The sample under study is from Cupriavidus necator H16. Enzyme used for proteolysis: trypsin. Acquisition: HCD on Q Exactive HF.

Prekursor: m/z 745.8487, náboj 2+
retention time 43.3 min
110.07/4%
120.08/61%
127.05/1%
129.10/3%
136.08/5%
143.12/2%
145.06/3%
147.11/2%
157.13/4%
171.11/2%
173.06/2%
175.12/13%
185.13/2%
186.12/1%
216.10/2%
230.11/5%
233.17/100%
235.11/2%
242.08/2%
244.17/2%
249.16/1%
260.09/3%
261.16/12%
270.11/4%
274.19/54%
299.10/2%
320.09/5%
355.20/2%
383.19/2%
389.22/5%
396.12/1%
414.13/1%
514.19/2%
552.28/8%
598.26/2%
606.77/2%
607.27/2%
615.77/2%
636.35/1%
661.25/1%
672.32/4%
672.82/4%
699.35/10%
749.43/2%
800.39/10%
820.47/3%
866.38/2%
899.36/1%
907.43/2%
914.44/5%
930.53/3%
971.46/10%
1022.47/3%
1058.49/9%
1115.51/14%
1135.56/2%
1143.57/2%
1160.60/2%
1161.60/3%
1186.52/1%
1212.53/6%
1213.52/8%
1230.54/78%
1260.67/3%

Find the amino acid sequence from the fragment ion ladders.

Taking the precursor at m/z 745.8487 with its charge of 2+, we get a neutral mass of 1489.683 Da.

y series read C-terminus first; origin at water plus a proton (19.018):
y1 175.12: +156.10 = R
y2 274.19: +99.07 = V
y3 389.22: +115.03 = D
y4 552.28: +163.06 = Y
y5 699.35: +147.07 = F
y6 800.39: +101.04 = T
y7 914.44: +114.05 = N
y8 971.46: +57.02 = G
y9 1058.49: +87.03 = S
y10 1115.51: +57.02 = G
y11 1230.54: +115.03 = possibly D
From the last y ion up to MH+: 260.15 = possibly F + L/I (order not shown)

These steps get as far as <gap 260.15><gap 115.03>GSGNTFYDVR, leaving the gaps open.

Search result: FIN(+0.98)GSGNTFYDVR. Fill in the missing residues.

FI weighs 260.152, for the gap of 260.15.
N(+0.98) weighs 115.027, for the gap of 115.03.
Calculated mass 1489.684 Da; observed 1489.683 Da.

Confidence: firm, 99%
Peak labels:
175.12	y1+
274.19	y2+
389.22	y3+
552.28	y4+
699.35	y5+
800.39	y6+
914.44	y7+
971.46	y8+
1058.49	y9+
1115.51	y10+
1230.54	y11+
615.77	y11++
672.32	y12++
261.16	b2+
1212.53	y11-H2O+
1213.52	y11-NH3+
606.77	y11-H2O++
233.17	a2+
127.05	internal-GS-H2O
145.06	internal-GS
173.06	internal-N(+0.98)G
216.10	internal-NT
242.08	internal-N(+0.98)GS-H2O
260.09	internal-N(+0.98)GS
120.08	imm F
136.08	imm Y
607.27	y11-H2O++ isotope
672.82	y12++ isotope